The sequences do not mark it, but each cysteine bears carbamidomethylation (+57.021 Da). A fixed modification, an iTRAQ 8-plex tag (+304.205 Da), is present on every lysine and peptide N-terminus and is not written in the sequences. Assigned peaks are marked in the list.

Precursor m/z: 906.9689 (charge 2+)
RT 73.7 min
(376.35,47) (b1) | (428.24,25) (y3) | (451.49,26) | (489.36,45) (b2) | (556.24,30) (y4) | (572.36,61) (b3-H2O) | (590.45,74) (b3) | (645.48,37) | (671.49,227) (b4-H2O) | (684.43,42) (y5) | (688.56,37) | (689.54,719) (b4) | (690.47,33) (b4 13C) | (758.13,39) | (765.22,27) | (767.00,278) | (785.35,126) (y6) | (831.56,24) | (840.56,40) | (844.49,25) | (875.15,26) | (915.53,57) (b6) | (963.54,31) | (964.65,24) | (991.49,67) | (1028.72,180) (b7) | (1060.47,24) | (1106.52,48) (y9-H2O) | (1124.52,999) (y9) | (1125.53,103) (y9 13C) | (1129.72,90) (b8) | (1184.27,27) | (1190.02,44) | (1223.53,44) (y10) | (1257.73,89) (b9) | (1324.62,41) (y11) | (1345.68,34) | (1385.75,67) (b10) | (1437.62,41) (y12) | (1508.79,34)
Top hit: ALTVPELTQQM[+15.9949]FD 99%
Modifications: oxidation on M11 | Precursor neutral mass: 1811.923 Da | Termini: one end was not made by the enzyme | Residues whose order the peaks leave open: P5-E6, M11-D13

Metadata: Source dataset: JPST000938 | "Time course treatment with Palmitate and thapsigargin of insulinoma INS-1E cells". Sampled organism(s): Rattus rattus. Sample conditions: material: INS-1E insulinoma cells; strain: INS-1E. The proteins had been digested by trypsin. Run on LTQ Orbitrap Velos, fragmented with CID. The fragment scans are low resolution (about ±0.5 m/z).